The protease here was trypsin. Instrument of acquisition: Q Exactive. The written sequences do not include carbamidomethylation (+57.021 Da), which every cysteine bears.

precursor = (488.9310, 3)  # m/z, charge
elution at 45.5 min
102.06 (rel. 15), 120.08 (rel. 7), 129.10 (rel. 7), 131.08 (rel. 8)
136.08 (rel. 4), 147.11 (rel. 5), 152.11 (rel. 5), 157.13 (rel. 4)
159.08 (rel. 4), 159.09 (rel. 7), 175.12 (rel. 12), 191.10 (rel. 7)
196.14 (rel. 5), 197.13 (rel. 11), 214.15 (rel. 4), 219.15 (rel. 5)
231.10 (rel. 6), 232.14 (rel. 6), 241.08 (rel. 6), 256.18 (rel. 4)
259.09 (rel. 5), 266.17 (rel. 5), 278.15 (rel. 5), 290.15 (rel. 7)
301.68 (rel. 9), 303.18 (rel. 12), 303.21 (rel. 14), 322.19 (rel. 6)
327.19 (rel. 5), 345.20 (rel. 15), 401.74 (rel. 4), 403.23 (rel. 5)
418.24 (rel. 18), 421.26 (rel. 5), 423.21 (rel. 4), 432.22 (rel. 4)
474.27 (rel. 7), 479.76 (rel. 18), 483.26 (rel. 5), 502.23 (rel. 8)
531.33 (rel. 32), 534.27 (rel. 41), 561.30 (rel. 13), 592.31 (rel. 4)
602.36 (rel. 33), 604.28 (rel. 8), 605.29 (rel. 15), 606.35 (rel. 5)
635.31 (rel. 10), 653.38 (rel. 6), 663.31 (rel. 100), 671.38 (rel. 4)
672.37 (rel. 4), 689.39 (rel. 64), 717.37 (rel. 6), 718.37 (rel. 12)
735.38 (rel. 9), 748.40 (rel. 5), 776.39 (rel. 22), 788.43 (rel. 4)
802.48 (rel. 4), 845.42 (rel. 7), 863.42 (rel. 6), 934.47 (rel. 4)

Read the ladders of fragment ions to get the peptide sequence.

The uncharged mass of the precursor at m/z 488.9310 (3+) is 1463.771 Da.

The y ions, taken from the C-terminus, build up from water plus a proton (19.018):
y1 147.11: +128.09 = K
y2 303.21: +156.10 = R
y3 418.24: +115.03 = D
y4 531.33: +113.09 = L/I
y5 602.36: +71.03 = A
y6 689.39: +87.03 = S
y7 802.48: +113.09 = L/I
Beyond the last y ion, up to the whole peptide (MH+): 662.30 = residues left unassigned

Beginning at a proton (1.007), read the b ions from the N-terminus:
b2 256.18: +255.17 = a mass that would fit R + V
b4 534.27: +278.09 = a mass that would fit D + Y, or F + M, or M + M(+15.99)
b5 663.31: +129.04 = E
b6 776.39: +113.08 = L/I
b7 863.42: +87.03 = S
b8 934.47: +71.05 = A

Combined: <gap 255.17><gap 278.09>ELSALDRK. These steps give only the mass of each gap. L stands for leucine or isoleucine, which have the same mass.

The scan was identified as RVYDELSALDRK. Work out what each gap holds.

The gap of 255.17 is RV, calculated 255.170.
The gap of 278.09 is YD, calculated 278.090.
Calculated mass 1463.773 Da; observed 1463.771 Da.

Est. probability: 99%
Identified fragments: 147.11 y1; 303.21 y2; 152.11 y2++; 418.24 y3; 531.33 y4; 266.17 y4++; 602.36 y5; 301.68 y5++; 689.39 y6; 345.20 y6++; 802.48 y7; 401.74 y7++; 256.18 b2; 534.27 b4; 663.31 b5; 776.39 b6; 863.42 b7; 432.22 b7++; 934.47 b8; 129.10 y1-H2O; 671.38 y6-H2O; 672.37 y6-NH3; 120.08 b2-NH3++; 845.42 b7-H2O; 423.21 b7-H2O++; 635.31 a5; 748.40 a6; 131.08 int SA-CO; 159.08 int SA; 102.06 immonium E; 136.08 immonium Y